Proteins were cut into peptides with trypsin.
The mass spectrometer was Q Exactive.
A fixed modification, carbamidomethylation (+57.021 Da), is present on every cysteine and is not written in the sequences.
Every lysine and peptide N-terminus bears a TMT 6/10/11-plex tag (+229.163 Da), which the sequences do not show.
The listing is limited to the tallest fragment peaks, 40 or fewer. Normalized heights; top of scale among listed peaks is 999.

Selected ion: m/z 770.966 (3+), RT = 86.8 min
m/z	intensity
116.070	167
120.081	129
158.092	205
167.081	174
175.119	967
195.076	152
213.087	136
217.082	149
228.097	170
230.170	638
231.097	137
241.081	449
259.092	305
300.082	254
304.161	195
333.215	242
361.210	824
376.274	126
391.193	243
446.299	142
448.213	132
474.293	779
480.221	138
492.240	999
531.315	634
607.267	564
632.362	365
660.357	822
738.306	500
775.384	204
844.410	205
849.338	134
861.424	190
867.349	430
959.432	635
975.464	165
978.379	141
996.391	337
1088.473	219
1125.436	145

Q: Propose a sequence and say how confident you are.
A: MLGEDS(+79.97)DEEEEMDTSER
Probability correct: 99%
Close rivals: n/a

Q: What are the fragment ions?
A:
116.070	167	?
120.081	129	?
158.092	205	y1-NH3
167.081	174	?
175.119	967	y1
195.076	152	?
213.087	136	?
217.082	149	internal DT
228.097	170	?
230.170	638	cleaved tag
231.097	137	internal EE-CO
241.081	449	internal EE-H2O
259.092	305	internal EE
300.082	254	?
304.161	195	y2
333.215	242	a1
361.210	824	b1
376.274	126	?
391.193	243	y3
446.299	142	a2
448.213	132	?
474.293	779	b2
480.221	138	?
492.240	999	y4
531.315	634	b3
607.267	564	y5
632.362	365	a4
660.357	822	b4
738.306	500	y6
775.384	204	b5
844.410	205	b6-H3PO4
849.338	134	y7-H2O
861.424	190	?
867.349	430	y7
959.432	635	b7-H3PO4
975.464	165	?
978.379	141	y8-H2O
996.391	337	y8
1088.473	219	b8-H3PO4
1125.436	145	y9

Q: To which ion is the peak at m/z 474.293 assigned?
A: Peak m/z 474.293 -> b2: the first 2 residues (ML), charge 1+.